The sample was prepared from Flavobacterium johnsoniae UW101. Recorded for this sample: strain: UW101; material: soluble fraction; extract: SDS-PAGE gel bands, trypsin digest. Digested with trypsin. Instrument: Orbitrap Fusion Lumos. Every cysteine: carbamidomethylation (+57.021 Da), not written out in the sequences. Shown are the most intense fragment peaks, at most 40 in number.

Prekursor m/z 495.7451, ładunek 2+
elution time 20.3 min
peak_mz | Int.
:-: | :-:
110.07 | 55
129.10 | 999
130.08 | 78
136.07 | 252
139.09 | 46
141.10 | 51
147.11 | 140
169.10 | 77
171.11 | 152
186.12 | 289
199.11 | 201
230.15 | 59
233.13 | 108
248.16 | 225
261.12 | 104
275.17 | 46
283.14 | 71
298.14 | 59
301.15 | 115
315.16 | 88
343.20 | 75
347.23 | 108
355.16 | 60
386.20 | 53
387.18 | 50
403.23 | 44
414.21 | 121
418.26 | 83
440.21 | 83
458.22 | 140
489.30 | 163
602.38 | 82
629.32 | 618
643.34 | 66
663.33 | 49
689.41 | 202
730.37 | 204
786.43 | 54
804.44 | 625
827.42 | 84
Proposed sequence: YPTPEQQK
Certainty: very high
Lower-ranked matches: none
Modifications: none
Theoretical neutral mass: 989.4818 Da
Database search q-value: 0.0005
Organism: Flavobacterium johnsoniae
Precursor neutral mass: 989.476 Da
Termini: one end was not made by the enzyme
Peak labels:
  129.10 y1-H2O
  130.08 y1-NH3
  136.07 Y immonium
  147.11 y1
  233.13 a2
  261.12 b2
  275.17 y2
  315.16 y5 2+
  355.16 int. PEQ
  386.20 y3-NH3
  403.23 y3
  414.21 y7 2+
  629.32 y5
  730.37 y6
  827.42 y7